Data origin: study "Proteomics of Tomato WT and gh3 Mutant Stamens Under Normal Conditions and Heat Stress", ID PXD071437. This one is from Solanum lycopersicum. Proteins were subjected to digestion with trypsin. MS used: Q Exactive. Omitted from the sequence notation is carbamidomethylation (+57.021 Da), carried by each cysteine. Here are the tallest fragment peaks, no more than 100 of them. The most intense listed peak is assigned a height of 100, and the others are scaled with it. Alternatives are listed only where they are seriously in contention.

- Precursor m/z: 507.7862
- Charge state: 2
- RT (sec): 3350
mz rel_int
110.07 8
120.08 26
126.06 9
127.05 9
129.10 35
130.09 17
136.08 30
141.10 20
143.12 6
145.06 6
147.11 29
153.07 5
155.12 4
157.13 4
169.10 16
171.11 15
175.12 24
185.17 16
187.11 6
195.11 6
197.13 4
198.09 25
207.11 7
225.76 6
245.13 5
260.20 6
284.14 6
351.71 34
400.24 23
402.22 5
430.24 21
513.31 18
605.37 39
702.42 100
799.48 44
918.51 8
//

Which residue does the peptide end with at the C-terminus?
K, lysine.

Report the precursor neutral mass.
1013.558 Da; that is (m/z − 1.00728) times 2.

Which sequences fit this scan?
GSAPPPFTLK
How sure: very high

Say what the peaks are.
y1 = 147.11 | y2 = 260.20 | y5 = 605.37 | y6 = 702.42 | y6++ = 351.71 | y7 = 799.48 | y7++ = 400.24 | b2 = 145.06 | y1-H2O = 129.10 | y1-NH3 = 130.09 | b2-H2O = 127.05 | b3-H2O = 198.09 | int(AP-CO) = 141.10 | int(AP) = 169.10 | int(PP) = 195.11 | int(PF) = 245.13 | F immonium = 120.08

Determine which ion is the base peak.
m/z 702.42 represents y6, namely the last 6 residues (PPFTLK), charge 1+.